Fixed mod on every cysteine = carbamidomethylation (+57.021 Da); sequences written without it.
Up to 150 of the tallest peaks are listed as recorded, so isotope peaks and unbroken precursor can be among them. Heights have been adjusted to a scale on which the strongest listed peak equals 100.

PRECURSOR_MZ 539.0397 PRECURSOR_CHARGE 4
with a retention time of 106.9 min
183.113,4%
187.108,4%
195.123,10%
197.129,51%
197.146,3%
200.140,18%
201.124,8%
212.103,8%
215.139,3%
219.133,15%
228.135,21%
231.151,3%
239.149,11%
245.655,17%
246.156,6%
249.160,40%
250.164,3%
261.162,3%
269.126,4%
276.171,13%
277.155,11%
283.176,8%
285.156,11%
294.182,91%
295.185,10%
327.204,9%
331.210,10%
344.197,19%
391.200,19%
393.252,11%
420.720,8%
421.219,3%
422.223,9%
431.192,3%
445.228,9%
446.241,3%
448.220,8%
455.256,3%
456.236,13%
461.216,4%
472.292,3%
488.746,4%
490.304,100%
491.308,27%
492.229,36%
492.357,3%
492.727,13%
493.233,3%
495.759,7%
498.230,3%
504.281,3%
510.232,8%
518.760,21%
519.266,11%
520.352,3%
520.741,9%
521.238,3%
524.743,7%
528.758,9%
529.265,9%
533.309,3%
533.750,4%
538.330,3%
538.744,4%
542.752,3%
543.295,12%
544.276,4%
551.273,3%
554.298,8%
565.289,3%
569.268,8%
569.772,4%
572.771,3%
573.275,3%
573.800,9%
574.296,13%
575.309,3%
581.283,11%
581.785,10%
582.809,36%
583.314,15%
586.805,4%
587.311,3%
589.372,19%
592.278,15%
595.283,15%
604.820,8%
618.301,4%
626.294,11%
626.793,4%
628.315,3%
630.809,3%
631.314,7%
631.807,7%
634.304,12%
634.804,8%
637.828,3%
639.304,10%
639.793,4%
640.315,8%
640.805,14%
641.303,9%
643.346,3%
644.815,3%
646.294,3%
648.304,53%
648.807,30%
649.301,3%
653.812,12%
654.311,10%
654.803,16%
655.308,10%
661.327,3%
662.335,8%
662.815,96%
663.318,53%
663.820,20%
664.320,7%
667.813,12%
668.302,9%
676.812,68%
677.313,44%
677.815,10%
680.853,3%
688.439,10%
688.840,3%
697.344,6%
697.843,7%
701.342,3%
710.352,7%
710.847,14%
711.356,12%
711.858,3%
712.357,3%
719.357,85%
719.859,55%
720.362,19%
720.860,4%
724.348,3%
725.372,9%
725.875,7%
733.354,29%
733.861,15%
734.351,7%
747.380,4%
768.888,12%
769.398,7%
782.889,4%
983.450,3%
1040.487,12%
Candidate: YINIGVAVDTPNGLVVPVFK with a calcium ion in place of two protons (+37.947 Da) (unlocalised)
Conf.: very likely
Competing matches: -
Peak assignments:
y3++: 197.129
internal GVA: 228.135
y4++: 245.655
y4++ isotope: 246.156
a2: 249.160
a2 isotope: 250.164
internal PNG: 269.126
y2-H2O: 276.171
b2: 277.155
internal NIG: 285.156
y2: 294.182
y2 isotope: 295.185
internal GVAV: 327.204
internal PVF: 344.197
b3: 391.200
y3: 393.252
y4-H2O: 472.292
y4: 490.304
y4 isotope: 491.308
b4: 504.281
b5-H2O: 543.295
b5-NH3: 544.276
y5: 589.372
b6-NH3: 643.346
y12++: 662.335
y6: 688.439
y14++: 747.380
b9: 983.450

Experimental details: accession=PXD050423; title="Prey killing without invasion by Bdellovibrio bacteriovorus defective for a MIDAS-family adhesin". Conditions of this sample: organism: Escherichia coli prey with Bdellovibrio bacteriovorus predator; strain: B. bacteriovorus HD100 Δbd0875 on E. coli S17-1; material: empty bdelloplasts enriched by Percoll gradient; genotype: predator deletion of bd0875 (MIDAS adhesin). Digest: trypsin. These are HCD spectra acquired on Q Exactive.